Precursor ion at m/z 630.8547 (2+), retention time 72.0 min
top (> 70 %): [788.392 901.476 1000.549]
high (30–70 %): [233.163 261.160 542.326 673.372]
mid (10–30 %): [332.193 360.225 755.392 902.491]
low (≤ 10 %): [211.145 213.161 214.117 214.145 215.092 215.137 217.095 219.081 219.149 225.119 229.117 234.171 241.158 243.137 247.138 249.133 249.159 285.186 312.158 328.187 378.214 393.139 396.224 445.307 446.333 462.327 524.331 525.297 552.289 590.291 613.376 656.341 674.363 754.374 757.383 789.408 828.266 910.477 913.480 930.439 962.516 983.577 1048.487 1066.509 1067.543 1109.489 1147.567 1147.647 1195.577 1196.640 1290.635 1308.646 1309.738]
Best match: LFVLDMPLGQK - secure
Calculated monoisotopic mass: 1259.6948 Da
Explained intensity: 74%
Bond coverage: 6 of 10
Neutral mass: 1259.695 Da
Order not fixed by the main ion series: L1-F2, P7-L8, G9-K11
Fragment assignments:
ion	m/z
internal PL	211.145
internal VL	213.161
internal LD	229.117
a2	233.163
b2	261.160
internal VLD	328.187
y3	332.193
b3	360.225
internal PLGQ	396.224
y5-NH3	525.297
y5	542.326
y6-NH3	656.341
y6	673.372
y7	788.392
y8	901.476
y9	1000.549

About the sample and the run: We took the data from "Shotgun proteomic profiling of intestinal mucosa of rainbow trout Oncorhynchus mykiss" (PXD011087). The sample material stems from Oncorhynchus mykiss. Experimental condition: material: posterior intestinal mucosa; treatment: mock exposure (sterile tryptic soya broth); time: 3 days post exposure; extract: FASP tryptic digest. Proteins were digested with trypsin. The measurements were made on TripleTOF 5600.